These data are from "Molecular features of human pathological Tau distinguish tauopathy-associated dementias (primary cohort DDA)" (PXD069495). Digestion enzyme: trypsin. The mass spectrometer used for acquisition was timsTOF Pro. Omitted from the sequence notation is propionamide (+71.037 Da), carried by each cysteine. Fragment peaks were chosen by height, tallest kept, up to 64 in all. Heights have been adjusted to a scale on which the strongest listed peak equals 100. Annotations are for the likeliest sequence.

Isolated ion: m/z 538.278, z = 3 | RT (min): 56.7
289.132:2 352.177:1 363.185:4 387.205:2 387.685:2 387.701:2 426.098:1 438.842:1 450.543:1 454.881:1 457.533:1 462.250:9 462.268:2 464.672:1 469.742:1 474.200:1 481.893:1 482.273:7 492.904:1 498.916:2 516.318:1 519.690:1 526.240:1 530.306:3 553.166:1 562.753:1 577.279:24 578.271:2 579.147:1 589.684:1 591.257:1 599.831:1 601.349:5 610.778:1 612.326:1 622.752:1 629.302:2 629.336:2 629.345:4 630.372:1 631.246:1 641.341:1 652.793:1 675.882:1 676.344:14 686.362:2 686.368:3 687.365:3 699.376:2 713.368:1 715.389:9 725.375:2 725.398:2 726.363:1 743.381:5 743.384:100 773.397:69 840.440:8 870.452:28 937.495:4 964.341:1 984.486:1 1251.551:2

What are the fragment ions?
363.185 is y3 | 462.250 is y4 | 577.279 is y5 | 676.344 is y6 | 773.397 is y7 | 387.205 is y7^2+ | 870.452 is y8 | 984.486 is y10 | 482.273 is b4 | 629.345 is b5 | 686.362 is b6 | 743.384 is b7 | 840.440 is b8 | 937.495 is b9 | 289.132 is y2-17 | 612.326 is b5-17 | 725.375 is b7-18 | 726.363 is b7-17 | 601.349 is a5 | 715.389 is a7 | 474.200 is PDFGG internal

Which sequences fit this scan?
LRPDFGGPPVDVGMR [very high, 99%]

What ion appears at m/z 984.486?
The m/z 984.486 peak is y10, meaning the last 10 residues (GGPPVDVGMR), charge 1+.

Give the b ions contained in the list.
b4, b5, b6, b7, b8 and b9.

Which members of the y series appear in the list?
y3, y4, y5, y6, y7, y8 and y10.